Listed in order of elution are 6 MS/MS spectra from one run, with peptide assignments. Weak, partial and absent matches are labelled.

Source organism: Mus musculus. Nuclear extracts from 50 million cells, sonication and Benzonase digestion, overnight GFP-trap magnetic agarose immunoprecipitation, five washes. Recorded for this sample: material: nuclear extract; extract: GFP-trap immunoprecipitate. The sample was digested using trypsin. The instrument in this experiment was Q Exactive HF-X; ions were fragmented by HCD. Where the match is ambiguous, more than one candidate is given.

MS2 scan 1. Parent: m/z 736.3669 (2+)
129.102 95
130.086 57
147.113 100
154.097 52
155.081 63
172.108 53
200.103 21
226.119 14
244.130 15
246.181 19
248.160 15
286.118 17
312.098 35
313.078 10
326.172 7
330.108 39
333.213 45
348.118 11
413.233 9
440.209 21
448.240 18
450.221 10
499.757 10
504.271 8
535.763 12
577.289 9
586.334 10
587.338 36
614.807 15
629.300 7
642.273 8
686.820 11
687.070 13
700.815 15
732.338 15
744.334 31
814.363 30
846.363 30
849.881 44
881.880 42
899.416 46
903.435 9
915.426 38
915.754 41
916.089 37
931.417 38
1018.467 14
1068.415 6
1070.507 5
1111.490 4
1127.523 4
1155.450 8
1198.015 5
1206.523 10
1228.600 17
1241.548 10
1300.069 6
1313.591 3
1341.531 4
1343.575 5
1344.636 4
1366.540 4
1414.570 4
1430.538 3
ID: KDPLDSNDPEITK (prob. 0.99)
Precursor mass error: -0.6 ppm; Share of listed intensity explained: 29%; Bond coverage: 7 of 12
Labelled peaks:
y(1): 147.113
y(1)-H2O: 129.102
y(1)-NH3: 130.086
y(5): 587.338
y(11): 1228.600
b(2): 244.130
y(11) 2+: 614.807
y(2): 248.160
y(9): 1018.467
b(2)-H2O: 226.119
y(8): 903.435
PLDSND internal: 642.273
DPL internal: 326.172
b(10): 1111.490

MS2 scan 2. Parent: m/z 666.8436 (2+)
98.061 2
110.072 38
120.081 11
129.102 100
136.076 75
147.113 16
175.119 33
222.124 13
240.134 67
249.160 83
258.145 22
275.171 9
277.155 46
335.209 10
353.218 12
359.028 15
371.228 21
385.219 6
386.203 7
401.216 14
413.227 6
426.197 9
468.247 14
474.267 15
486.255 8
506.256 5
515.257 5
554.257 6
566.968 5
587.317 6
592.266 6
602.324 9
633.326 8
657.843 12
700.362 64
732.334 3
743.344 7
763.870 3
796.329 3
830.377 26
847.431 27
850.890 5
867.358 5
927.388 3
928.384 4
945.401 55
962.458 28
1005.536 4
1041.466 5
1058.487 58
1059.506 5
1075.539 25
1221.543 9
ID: EKLDFPEAQQK (prob. 0.99)
Precursor mass error: +0.4 ppm; Share of listed intensity explained: 47%; Bond coverage: 8 of 10
Labelled peaks:
y(1)-H2O: 129.102
b(2)-H2O: 240.134
y(6): 700.362
y(8): 962.458
y(7): 847.431
y(9): 1075.539
b(2): 258.145
b(3): 371.228
y(1): 147.113
y(4): 474.267
b(4)-H2O: 468.247
b(3)-H2O: 353.218
prec-H2O 2+: 657.843
immonium F: 120.081
y(10) 2+: 602.324
PEAQ internal: 426.197
y(2): 275.171
b(5): 633.326
b(4): 486.255
y(3)-NH3: 386.203
y(3)-H2O: 385.219
PEAQQ internal: 554.257

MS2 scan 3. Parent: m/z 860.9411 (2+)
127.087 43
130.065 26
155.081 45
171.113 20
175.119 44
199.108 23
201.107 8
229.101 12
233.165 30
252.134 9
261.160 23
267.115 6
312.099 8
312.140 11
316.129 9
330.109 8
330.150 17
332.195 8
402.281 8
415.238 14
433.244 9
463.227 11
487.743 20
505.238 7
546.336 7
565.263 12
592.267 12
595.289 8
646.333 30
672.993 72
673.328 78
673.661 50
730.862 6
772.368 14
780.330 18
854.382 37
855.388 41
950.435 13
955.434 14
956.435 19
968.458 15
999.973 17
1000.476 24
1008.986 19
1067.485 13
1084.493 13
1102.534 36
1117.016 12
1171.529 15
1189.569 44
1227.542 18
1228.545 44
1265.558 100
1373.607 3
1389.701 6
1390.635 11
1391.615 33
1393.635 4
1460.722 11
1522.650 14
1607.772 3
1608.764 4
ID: FIATVSPEEETDKVR (prob. 0.99)
Precursor mass error: -0.2 ppm; Share of listed intensity explained: 19%; Bond coverage: 7 of 14
Labelled peaks:
y(1): 175.119
y(10): 1189.569
y(9): 1102.534
a(2): 233.165
b(2): 261.160
b(4)-H2O: 415.238
y(13): 1460.722
b(4): 433.244
b(3): 332.195
y(3): 402.281
y(10) 2+: 595.289
y(13) 2+: 730.862
y(12): 1389.701
Probable co-eluting peptide: TPMYGSQTPMYGSGSR (2+, m/z 860.38): b(2) 199.108, b(3) 330.150, y(5) 463.227, y(8) 854.382, y(9) 955.434, y(12) 1227.542

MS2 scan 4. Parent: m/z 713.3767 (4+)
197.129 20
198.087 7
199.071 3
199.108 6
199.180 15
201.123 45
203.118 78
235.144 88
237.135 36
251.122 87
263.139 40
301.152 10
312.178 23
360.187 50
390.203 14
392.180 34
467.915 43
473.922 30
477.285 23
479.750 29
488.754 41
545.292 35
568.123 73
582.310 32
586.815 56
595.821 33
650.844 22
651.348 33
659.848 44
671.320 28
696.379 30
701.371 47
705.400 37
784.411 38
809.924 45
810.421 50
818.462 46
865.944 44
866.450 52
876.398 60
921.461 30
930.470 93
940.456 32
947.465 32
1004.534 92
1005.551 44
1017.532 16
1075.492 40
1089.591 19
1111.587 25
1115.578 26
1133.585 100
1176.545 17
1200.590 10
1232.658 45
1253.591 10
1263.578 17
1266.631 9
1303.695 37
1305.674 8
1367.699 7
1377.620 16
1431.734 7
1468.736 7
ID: HVMTLHVSALTQTQAVEGEIDLAKMK (prob. 0.99)
Precursor mass error: -0.1 ppm; Share of listed intensity explained: 43%; Bond coverage: 14 of 25
Labelled peaks:
y(10): 1133.585
y(9): 1004.534
b(11)-H2O 2+: 586.815
b(15) 2+ 13C: 810.421
b(6) 2+: 360.187
b(13)-H2O 2+: 701.371
b(15) 2+: 809.924
y(11): 1232.658
b(12) 2+: 659.848
b(9) 2+: 488.754
y(12): 1303.695
y(6): 705.400
b(2): 237.135
b(10) 2+: 545.292
b(12)-NH3 2+: 651.348
b(11) 2+: 595.821
b(5): 582.310
b(13) 3+: 473.922
b(9)-H2O 2+: 479.750
y(10)-H2O: 1115.578
y(4): 477.285
b(12)-H2O 2+: 650.844
b(10): 1089.591
TQA internal: 301.152
y(13): 1431.734

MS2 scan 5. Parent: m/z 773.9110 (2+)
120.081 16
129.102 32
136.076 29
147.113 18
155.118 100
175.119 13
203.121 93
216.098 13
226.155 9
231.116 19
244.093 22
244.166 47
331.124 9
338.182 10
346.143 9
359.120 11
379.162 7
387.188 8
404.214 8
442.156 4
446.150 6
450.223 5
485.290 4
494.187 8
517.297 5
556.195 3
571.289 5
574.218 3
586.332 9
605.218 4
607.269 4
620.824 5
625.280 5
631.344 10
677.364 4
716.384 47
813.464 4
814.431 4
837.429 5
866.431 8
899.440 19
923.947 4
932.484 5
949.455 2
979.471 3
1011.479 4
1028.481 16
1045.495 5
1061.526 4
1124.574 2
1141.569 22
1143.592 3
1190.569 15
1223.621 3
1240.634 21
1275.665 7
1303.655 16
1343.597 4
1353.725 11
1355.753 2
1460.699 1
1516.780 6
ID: RGDIFTLEEELPK (prob. 0.90)
Precursor mass error: +2.3 ppm; Share of listed intensity explained: 21%; Bond coverage: 5 of 12
Labelled peaks:
y(2): 244.166
y(1)-H2O: 129.102
y(1): 147.113
immonium F: 120.081
b(11): 1303.655
b(10): 1190.569
y(2)-H2O: 226.155
a(11): 1275.665
b(8): 932.484
b(9): 1061.526
Probable co-eluting peptide: VMDQDSQYIVLEHMNIQEK (3+, m/z 774.04): b(2) 231.116, b(3) 346.143, y(3) 404.214, y(4) 517.297, y(5) 631.344, y(7) 899.440, y(8) 1028.481, y(9) 1141.569, y(10) 1240.634, y(11) 1353.725, y(12) 1516.780

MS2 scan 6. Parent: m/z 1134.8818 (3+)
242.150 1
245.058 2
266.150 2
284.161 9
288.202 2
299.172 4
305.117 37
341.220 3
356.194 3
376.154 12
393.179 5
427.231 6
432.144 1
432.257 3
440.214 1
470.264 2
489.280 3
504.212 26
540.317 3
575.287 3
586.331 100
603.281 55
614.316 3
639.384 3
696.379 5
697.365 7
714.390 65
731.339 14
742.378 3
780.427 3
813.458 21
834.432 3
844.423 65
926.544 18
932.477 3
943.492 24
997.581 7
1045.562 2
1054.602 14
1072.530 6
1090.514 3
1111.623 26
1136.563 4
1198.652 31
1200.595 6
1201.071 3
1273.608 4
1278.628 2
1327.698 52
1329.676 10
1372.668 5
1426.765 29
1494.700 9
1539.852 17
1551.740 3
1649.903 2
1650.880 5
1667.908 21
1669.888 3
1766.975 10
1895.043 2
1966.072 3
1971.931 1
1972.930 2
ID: LSTIDESGSILSDISFDKTDESLDWDSSLVK (prob. 0.60)
Labelled peaks:
y(13): 1494.700
b(3)-H2O: 284.161
y(21) 2+: 1200.595
y(25) 2+: 1372.668
y(10) 2+: 575.287
y(7): 834.432
y(11): 1278.628
y(17) 13C: 1972.930
y(17): 1971.931